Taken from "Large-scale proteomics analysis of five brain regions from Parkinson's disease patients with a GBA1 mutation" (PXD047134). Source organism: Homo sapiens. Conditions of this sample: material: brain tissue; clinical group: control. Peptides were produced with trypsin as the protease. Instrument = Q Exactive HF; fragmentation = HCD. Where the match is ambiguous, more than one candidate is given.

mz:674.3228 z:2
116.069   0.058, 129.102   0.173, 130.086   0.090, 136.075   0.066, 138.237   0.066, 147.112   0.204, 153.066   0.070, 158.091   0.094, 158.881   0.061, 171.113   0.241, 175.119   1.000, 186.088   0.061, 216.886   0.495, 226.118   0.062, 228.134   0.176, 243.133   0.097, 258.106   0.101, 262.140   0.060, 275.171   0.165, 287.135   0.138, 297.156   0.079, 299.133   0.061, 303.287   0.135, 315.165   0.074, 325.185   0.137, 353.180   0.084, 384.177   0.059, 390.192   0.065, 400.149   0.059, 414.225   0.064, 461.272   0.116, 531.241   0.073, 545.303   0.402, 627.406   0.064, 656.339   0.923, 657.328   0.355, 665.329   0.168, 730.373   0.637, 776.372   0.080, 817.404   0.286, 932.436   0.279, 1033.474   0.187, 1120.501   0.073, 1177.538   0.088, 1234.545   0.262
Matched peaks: 147.112 is y1 +K, 275.171 is y3 +GA, 461.272 is y5 +SV, 730.373 is y8 +PGD, 817.404 is y9 +S, 932.436 is y10 +D, 1033.474 is y11 +T, 1120.501 is y12 +S, 1177.538 is y13 +G, 1234.545 is y14 +G, 171.113 is b2 +IG, 228.134 is b3 +G, 315.165 is b4 +S, 531.241 is b6 +TD, 129.102 is y1-18, 130.086 is y1-17, 297.156 is b4-18
Assignment: IGGSTDSPGDSVGAK
Match confidence: very high
Modified residues: none; Calculated monoisotopic mass: 1346.6314 Da; Precursor mass error: -0.3 ppm; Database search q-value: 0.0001; Observed mass: 1346.631 Da